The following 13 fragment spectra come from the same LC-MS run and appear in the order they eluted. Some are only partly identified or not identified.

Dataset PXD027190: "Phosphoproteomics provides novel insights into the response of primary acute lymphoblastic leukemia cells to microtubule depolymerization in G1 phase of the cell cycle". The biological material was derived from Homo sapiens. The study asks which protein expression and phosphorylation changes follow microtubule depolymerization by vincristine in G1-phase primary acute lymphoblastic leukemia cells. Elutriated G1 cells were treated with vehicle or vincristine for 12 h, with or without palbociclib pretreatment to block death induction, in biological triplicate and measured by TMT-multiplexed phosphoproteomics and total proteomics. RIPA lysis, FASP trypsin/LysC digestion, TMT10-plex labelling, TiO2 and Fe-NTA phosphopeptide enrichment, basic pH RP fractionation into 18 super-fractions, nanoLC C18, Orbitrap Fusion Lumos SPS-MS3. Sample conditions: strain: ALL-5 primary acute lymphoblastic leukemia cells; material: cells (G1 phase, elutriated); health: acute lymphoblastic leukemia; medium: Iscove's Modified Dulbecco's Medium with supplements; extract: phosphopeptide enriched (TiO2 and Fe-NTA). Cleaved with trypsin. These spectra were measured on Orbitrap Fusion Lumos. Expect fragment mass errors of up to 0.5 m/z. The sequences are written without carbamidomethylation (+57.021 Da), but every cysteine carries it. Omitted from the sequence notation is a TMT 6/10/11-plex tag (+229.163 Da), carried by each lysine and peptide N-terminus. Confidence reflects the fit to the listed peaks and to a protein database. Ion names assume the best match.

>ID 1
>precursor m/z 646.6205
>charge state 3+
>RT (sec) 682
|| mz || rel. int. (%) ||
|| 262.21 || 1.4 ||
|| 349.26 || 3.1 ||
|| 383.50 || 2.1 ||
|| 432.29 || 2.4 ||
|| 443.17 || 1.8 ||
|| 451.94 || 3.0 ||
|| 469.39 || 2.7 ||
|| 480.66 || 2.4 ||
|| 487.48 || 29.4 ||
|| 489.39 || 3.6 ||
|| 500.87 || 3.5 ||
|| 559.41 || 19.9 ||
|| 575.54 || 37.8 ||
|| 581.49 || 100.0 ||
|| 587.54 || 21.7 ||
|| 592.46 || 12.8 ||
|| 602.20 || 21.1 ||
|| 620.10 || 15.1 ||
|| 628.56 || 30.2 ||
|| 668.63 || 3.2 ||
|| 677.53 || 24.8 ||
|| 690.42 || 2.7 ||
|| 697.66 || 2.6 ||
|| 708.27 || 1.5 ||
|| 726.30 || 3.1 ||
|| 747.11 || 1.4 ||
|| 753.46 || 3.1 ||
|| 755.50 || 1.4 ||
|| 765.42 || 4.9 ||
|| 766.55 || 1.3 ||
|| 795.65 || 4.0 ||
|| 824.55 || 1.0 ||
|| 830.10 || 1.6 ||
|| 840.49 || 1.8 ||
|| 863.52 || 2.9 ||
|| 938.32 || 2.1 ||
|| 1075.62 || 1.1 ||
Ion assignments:
y2 262.21
y3 349.26
y5 559.41
y6 726.30
y7 863.52
y7^2 432.29
y8^2 500.87
y12^2 677.53
b5 753.46
b8 1075.62
b12^2 795.65
y7-H3PO4 765.42
y7-H3PO4^2 383.50
y11-H2O^2 620.10
b7-H3PO4 840.49
b8-H3PO4^2 489.39
b3-H3PO4 or b11-NH3^3 487.48
y7-H3PO4 iso1 766.55
Possible peptides:
1) STS(+79.97)PAGQHHS(+79.97)PISSR [0.80]
2) S(+79.97)TSPAGQHHS(+79.97)PISSR [0.15]
The doubt is over which residue is modified.

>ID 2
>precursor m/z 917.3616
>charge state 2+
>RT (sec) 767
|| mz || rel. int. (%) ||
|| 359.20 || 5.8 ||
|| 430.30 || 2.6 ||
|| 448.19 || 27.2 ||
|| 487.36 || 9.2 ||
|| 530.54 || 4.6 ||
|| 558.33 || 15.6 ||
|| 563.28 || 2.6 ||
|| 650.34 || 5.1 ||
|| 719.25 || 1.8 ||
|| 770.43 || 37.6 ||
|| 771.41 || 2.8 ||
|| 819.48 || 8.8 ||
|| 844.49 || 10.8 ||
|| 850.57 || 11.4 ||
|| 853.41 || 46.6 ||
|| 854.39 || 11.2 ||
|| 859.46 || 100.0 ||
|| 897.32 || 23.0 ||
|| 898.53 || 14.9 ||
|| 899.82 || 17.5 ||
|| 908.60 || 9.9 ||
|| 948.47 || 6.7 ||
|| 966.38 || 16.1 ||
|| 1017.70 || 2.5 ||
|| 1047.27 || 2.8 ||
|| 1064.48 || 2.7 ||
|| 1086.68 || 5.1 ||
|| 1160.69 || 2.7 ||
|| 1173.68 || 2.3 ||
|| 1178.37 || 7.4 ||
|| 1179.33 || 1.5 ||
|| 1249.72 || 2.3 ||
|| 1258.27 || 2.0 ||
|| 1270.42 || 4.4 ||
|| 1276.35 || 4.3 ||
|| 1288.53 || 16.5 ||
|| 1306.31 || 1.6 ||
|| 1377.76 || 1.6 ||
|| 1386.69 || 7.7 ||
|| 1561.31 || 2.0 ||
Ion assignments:
y4 448.19
y5 563.28
y6 650.34
y9 1064.48
y11 1276.35
b1 359.20
b2 487.36
b3 558.33
b5 770.43
b10 1386.69
y4-H2O 430.30
y7-H3PO4 719.25
y9-H3PO4 966.38
y9-NH3 1047.27
y11-H3PO4 1178.37
b8-H3PO4 1086.68
b9-H3PO4 1173.68
b10-H3PO4 1288.53
precursor-H2O^2 908.60
b5 iso1 771.41
Possible peptides:
1) EQAPDCSS(+79.97)SDGSER [0.85]
2) EQAPDCS(+79.97)SSDGSER [0.10]
The doubt is over which residue is modified.
PTMs: phosphorylation on S8
Matched intensity: 40%
Stretches of unproven order: P4-D5, C6-S8, G11-R14

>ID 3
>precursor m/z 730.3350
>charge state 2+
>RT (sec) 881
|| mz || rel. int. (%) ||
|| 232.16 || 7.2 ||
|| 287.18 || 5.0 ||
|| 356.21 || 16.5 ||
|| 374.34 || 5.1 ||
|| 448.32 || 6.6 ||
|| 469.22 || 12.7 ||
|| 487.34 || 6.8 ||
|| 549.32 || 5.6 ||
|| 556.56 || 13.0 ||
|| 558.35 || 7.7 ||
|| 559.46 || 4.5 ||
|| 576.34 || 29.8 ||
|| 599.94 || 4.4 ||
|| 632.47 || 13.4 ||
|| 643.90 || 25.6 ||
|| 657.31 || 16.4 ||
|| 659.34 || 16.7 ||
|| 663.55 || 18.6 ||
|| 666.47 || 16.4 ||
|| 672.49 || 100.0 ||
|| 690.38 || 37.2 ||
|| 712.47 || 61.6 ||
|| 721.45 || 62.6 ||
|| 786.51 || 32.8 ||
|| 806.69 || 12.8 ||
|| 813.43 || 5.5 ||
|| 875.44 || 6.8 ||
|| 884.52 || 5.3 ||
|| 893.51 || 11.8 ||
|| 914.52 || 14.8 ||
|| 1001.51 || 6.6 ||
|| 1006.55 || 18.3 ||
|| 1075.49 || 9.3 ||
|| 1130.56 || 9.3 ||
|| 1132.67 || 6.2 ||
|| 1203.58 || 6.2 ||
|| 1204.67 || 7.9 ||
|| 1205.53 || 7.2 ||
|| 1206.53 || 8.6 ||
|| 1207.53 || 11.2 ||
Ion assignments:
y2 232.16
y4 448.32
y5 576.34
y7 806.69
y8 893.51
y9 1006.55
b1 287.18
b6 884.52
y5-H2O 558.35
y8-H2O 875.44
y10-H3PO4 1075.49
b2-H3PO4 356.21
b3-H3PO4 469.22
b3-H2O 549.32
b4-H3PO4 556.56
b5-H3PO4 657.31
b6-H3PO4 786.51
b7-H3PO4 914.52
b8-H3PO4 1001.51
b9-H3PO4 1130.56
b10-H3PO4^2 643.90
precursor-H2O^2 721.45
Possible peptides:
1) GS(+79.97)LSTEQSERG [0.85]
2) GSLS(+79.97)TEQSERG [0.15]
The doubt is over which residue is modified.
PTMs: phosphorylation on S2
Matched intensity: 50%
Stretches of unproven order: T5-E6, S8-E9, R10-G11

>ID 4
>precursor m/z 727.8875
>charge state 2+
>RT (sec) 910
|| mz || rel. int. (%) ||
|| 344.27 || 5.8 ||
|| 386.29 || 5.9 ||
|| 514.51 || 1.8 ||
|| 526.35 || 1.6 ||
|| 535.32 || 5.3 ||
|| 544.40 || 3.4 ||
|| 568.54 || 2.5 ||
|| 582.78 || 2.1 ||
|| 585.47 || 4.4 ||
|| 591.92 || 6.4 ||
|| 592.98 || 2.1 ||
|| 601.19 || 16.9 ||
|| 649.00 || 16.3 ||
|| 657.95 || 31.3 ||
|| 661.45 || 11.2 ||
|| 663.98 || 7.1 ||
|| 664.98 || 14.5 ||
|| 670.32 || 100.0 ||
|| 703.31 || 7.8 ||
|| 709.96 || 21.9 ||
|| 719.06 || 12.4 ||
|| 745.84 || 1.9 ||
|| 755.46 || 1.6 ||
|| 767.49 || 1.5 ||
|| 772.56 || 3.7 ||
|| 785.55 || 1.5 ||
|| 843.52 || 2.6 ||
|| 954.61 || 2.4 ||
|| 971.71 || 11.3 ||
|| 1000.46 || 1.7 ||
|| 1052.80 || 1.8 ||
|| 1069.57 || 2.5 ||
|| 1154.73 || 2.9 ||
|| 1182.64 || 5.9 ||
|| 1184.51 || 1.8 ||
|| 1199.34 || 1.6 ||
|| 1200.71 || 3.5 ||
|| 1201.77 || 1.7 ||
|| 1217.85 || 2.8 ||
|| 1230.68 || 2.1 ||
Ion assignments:
y5 670.32
b1 386.29
b3 585.47
b5 785.55
y7-H3PO4 772.56
y8-H3PO4 843.52
y9-H3PO4 971.71
b3-NH3 568.54
b5-H2O 767.49
b9-H3PO4 1182.64
b9-H3PO4^2 591.92
precursor-H2O^2 719.06
Possible peptides:
1) RQASLSQS(+79.97)IR [0.65]
2) RQAS(+79.97)LSQSIR [0.20]
3) RQASLS(+79.97)QSIR [0.10]
The doubt is over which residue is modified.

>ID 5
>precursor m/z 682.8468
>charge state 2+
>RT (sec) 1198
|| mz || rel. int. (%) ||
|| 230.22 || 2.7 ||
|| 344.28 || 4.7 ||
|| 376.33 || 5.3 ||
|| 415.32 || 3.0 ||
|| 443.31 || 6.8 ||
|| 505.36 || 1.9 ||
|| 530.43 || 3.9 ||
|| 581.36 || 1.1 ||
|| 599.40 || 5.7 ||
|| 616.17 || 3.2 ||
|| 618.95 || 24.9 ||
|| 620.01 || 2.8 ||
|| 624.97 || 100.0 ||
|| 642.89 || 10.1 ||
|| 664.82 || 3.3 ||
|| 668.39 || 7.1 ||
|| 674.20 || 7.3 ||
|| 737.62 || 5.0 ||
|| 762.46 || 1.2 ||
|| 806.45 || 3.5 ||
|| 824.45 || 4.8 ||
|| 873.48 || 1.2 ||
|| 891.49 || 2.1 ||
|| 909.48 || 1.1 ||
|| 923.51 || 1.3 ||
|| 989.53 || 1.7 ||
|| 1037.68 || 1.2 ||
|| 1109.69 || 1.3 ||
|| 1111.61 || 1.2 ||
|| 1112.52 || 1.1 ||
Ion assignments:
y1 376.33
y2 505.36
y3 668.39
b1 344.28
b2 443.31
b3 530.43
b6 989.53
y4-H3PO4 737.62
y5-H3PO4 824.45
y6-H3PO4 923.51
b4-H3PO4 599.40
b5-H3PO4 762.46
b6-H3PO4 891.49
a2 415.32
Possible peptides:
1) NVSS(+79.97)YEK [0.95]
PTMs: phosphorylation on S4
Matched intensity: 25%
Stretches of unproven order: none

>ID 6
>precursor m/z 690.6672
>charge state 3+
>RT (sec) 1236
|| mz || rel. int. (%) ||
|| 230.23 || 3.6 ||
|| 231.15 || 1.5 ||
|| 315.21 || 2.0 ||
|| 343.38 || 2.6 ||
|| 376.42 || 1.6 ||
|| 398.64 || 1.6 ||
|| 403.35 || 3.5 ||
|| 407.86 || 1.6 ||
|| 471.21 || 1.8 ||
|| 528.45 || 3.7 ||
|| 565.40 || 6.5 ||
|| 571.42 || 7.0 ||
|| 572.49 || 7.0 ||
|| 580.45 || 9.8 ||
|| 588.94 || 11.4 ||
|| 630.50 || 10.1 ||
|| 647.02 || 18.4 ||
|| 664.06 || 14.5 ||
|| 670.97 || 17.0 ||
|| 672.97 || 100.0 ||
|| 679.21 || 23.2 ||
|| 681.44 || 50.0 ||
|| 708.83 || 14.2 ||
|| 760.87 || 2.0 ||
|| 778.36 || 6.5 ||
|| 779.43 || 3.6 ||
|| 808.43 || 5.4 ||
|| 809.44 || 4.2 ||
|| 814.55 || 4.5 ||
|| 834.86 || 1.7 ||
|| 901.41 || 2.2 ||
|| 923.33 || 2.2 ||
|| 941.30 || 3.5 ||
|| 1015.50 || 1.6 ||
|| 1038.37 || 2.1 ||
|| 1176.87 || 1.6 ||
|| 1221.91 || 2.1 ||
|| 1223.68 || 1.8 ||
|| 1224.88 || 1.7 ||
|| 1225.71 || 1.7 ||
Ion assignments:
y3 403.35
y5 664.06
y6 778.36
y7 941.30
y8^2 528.45
b1 343.38
b6 814.55
b7 901.41
b8 1015.50
b9^2 565.40
b10^2 647.02
b12^2 760.87
y7-H2O 923.33
y8-NH3 1038.37
y6 iso1 779.43
Possible peptides:
1) ISPSSLSNNYNNM(+15.99)NNR [0.90]
PTMs: oxidation on M13
Matched intensity: 21%
Stretches of unproven order: S2-L6, N14-R16

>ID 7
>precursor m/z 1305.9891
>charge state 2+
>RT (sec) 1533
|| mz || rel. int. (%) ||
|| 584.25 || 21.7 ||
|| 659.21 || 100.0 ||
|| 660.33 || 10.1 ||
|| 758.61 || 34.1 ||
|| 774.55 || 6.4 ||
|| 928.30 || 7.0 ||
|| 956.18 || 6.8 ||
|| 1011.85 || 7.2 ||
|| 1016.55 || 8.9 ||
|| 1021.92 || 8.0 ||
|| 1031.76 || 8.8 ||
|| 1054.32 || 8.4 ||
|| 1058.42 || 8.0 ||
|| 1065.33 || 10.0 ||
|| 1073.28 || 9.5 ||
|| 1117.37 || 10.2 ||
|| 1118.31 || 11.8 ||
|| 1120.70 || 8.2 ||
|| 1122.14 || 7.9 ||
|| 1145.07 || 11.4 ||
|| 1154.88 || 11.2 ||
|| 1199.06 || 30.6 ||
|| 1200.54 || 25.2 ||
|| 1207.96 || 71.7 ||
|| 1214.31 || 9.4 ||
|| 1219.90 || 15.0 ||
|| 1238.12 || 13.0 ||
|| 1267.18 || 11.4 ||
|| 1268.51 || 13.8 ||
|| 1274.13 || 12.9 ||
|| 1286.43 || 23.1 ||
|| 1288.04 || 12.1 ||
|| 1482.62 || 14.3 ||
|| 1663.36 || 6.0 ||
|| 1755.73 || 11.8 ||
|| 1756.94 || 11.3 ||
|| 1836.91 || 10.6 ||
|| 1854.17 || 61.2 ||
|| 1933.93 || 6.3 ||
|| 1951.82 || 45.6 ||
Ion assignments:
y6 659.21
y7 774.55
b5 758.61
b7 1054.32
b19^2 1268.51
y15-H3PO4 1755.73
b9-H3PO4 1200.54
b11-H3PO4 1482.62
b14-H3PO4^2 928.30
b15-H3PO4 1951.82
y6 iso1 660.33
Possible peptides:
1) RVSADS(+79.97)EEDS(+79.97)DEQDPGQWDG [0.75]
2) RVS(+79.97)ADSEEDS(+79.97)DEQDPGQWDG [0.15]
The doubt is over which residue is modified.

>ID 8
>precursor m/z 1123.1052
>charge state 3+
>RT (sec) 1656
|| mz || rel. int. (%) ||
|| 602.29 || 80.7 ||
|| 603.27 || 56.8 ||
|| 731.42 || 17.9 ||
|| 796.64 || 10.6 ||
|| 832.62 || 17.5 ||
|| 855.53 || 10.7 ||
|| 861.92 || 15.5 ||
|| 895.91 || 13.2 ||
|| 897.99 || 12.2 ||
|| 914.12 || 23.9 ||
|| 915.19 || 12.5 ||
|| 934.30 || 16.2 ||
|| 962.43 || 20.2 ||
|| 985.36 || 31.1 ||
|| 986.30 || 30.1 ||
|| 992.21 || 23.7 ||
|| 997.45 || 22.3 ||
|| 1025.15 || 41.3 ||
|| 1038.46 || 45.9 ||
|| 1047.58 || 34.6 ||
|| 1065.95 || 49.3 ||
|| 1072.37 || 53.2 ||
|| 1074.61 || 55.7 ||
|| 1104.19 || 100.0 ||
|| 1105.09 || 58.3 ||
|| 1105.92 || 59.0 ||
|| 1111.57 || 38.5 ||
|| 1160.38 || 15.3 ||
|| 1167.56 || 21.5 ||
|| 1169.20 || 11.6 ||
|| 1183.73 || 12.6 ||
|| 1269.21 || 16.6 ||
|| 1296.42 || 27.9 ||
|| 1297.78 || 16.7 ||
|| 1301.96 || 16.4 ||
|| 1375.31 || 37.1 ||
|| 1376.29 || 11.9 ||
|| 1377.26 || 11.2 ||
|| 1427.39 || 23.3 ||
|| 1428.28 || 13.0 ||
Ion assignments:
y5 602.29
y6 731.42
y7 832.62
y9 1047.58
y15^2 861.92
b5 796.64
b7 1038.46
b8 1167.56
b9 1296.42
b14-H3PO4^2 895.91
b19-H3PO4^2 1169.20
Possible peptides:
1) GNS(+79.97)VEELEEM(+15.99)DSQDAEMTNTTEPM(+15.99)DHS [0.75]
2) GNS(+79.97)VEELEEMDSQDAEM(+15.99)TNTTEPM(+15.99)DHS [0.15]
The doubt is over which residue is modified.

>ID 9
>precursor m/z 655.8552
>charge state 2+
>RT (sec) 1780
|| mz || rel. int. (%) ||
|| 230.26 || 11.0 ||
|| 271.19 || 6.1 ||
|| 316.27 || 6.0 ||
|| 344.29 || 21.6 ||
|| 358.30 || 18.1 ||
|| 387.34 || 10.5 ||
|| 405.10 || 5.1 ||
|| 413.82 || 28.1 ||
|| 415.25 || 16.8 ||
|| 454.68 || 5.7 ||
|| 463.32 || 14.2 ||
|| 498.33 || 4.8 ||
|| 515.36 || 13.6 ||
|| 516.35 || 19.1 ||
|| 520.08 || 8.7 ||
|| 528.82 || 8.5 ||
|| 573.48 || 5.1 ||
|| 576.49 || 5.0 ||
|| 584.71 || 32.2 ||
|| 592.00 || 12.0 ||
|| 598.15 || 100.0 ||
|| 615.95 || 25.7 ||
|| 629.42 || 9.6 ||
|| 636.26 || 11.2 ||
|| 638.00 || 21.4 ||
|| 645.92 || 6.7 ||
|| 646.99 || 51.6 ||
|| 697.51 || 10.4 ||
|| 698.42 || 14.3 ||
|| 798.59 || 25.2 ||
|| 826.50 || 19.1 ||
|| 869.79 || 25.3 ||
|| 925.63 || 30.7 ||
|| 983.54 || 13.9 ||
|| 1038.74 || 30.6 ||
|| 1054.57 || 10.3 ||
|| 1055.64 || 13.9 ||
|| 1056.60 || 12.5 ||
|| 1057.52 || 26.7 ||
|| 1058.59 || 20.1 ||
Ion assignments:
y4 515.36
b1 344.29
b2 415.25
b3 516.35
b4 629.42
y2-NH3 271.19
y6-H3PO4 697.51
y7-H3PO4 798.59
b5-H3PO4 698.42
b6-H3PO4 826.50
b7-H3PO4 925.63
b8-H3PO4 1038.74
a1 316.27
y3 or a2 387.34
precursor-H2O^2 646.99
Possible peptides:
1) NATLS(+79.97)QVLR [0.99]
PTMs: phosphorylation on S5
Matched intensity: 39%
Stretches of unproven order: Q6-R9

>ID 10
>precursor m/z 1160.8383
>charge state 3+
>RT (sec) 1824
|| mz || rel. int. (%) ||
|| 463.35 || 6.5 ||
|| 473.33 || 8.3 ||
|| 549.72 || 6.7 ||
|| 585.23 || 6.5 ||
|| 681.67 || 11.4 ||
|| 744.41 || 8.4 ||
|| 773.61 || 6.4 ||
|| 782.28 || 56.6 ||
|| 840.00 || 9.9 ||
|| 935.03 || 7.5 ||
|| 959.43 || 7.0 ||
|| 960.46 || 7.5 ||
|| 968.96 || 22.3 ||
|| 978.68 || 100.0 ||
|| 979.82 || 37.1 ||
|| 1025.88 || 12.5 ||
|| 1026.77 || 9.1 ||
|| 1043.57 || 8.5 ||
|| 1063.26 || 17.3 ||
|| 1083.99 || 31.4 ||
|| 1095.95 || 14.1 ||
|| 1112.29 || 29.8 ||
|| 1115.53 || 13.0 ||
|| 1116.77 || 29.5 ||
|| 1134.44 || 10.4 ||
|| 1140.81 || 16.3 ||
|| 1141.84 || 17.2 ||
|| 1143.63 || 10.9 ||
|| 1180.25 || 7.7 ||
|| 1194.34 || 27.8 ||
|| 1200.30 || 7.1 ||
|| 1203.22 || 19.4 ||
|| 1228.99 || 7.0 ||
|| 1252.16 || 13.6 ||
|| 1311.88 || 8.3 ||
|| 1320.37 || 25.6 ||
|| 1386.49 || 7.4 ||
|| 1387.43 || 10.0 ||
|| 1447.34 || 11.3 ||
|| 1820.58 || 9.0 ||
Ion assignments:
y2 463.35
y4 681.67
y7 978.68
y8 1115.53
y9 1228.99
y12^2 782.28
y15^2 968.96
y16^2 1025.88
y17^2 1083.99
y21^2 1320.37
b3 473.33
b9 1200.30
b20^2 1252.16
y15-H2O^2 959.43
b6-H3PO4 744.41
b19-H3PO4^2 1134.44
b20-H3PO4^2 1203.22
y7 iso1 979.82
Possible peptides:
1) SGVS(+79.97)SDNEDDDDEEDGNYLHPSLFASK [0.50]
2) SGVSS(+79.97)DNEDDDDEEDGNYLHPSLFASK [0.35]
3) S(+79.97)GVSSDNEDDDDEEDGNYLHPSLFASK [0.05]
The doubt is over which residue is modified.

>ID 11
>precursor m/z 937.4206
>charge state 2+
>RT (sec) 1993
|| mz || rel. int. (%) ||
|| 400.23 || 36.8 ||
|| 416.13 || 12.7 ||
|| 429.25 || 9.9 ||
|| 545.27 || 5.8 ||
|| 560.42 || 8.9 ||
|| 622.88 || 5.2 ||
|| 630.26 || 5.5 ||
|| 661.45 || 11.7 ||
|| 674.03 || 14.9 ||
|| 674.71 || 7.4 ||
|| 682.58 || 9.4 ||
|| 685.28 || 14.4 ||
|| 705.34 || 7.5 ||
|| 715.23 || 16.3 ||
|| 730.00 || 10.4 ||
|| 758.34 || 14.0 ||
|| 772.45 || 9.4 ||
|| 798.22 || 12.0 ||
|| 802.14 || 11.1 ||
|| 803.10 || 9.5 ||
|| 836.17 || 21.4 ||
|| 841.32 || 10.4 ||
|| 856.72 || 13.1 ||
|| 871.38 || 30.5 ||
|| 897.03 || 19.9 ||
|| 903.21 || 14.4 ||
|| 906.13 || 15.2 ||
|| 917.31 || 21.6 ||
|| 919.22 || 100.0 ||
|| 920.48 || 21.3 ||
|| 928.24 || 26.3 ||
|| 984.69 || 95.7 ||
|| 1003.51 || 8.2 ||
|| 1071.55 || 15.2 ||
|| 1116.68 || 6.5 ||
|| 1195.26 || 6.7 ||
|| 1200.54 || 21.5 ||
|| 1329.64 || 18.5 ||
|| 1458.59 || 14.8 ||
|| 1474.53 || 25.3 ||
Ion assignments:
y3 416.13
y4 545.27
y5 674.03
y8 1003.51
y12 1474.53
b2 400.23
b5 758.34
b6 871.38
b7 984.69
b8 1071.55
b9 1200.54
b10 1329.64
b11 1458.59
y6-H3PO4 705.34
precursor-H2O^2 928.24
Possible peptides:
1) GIPNM(+15.99)LLSEEETES(+79.97) [0.90]
2) GIPNM(+15.99)LLSEEET(+79.97)ES [0.05]
The doubt is over which residue is modified.
PTMs: oxidation on M5 and phosphorylation on S14
Matched intensity: 47%
Stretches of unproven order: G1-I2, P3-M5, T12-S14

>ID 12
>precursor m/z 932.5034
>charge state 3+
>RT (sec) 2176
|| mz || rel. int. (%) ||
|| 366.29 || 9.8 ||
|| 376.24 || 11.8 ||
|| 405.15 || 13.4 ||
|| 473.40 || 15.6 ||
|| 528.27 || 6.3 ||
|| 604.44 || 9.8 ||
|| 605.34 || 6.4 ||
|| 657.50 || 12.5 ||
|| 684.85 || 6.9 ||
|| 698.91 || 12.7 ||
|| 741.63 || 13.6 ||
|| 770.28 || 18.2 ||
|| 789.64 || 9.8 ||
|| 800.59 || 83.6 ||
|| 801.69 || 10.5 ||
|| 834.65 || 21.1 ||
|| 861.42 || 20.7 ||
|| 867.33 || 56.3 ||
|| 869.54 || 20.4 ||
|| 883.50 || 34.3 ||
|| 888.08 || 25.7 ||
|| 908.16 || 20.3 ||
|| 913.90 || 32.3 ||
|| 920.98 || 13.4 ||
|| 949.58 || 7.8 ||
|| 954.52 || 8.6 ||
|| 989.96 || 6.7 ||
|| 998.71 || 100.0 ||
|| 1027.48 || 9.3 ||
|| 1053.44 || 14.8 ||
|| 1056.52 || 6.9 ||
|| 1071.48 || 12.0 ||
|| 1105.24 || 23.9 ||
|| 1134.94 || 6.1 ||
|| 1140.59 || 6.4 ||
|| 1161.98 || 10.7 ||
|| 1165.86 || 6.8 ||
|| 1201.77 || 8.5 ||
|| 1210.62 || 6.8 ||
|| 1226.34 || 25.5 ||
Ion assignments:
y1 376.24
y3 604.44
y5 800.59
y6 913.90
y7 1027.48
y9 1201.77
b8 1071.48
b11^2 684.85
b12^2 741.63
b17^2 998.71
b21^2 1210.62
y2-NH3 473.40
y20-H3PO4^2 1134.94
b6-H2O 867.33
b7-H2O 954.52
b8-H2O 1053.44
b9-H2O 1140.59
b17-H3PO4^2 949.58
b21-H3PO4^2 1161.98
y5 iso1 801.69
Possible peptides:
1) LSNS(+79.97)SSSVSPLILSSNLPVNNK [0.25]
2) LS(+79.97)NSSSSVSPLILSSNLPVNNK [0.20]
3) LSNSS(+79.97)SSVSPLILSSNLPVNNK [0.20]
4) LSNSSS(+79.97)SVSPLILSSNLPVNNK [0.15]
The doubt is over which residue is modified.

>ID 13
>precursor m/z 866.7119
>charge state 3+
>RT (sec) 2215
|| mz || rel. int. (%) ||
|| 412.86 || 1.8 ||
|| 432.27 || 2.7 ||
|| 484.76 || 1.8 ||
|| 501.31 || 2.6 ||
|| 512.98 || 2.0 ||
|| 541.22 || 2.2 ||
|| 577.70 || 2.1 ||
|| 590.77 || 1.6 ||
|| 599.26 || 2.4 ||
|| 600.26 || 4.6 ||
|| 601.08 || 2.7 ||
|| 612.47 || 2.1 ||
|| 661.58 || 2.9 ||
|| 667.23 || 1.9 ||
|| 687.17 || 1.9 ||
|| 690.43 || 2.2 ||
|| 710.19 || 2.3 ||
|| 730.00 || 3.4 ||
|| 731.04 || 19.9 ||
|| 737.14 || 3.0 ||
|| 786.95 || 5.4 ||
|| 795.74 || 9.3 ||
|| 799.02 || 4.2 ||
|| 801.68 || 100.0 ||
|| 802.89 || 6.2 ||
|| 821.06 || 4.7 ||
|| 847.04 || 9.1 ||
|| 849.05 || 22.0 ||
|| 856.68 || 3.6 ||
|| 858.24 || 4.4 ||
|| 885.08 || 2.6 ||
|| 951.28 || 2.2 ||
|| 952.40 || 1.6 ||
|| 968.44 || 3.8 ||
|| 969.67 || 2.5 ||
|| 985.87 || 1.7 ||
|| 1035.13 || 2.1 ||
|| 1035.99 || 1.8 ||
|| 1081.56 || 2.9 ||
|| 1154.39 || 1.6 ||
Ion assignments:
y4 432.27
y5 599.26
b6 968.44
b7 1081.56
y5-H3PO4 501.31
y6-H3PO4 600.26
y10-H3PO4^2 512.98
b10-H2O^2 730.00
b16-H3PO4^2 1035.13
Possible peptides:
1) ESYTEEIVS(+79.97)EAESHVS(+79.97)GISR [0.60]
2) ESYTEEIVS(+79.97)EAESHVSGIS(+79.97)R [0.10]
3) ESYTEEIVSEAES(+79.97)HVS(+79.97)GISR [0.10]
The doubt is over which residue is modified.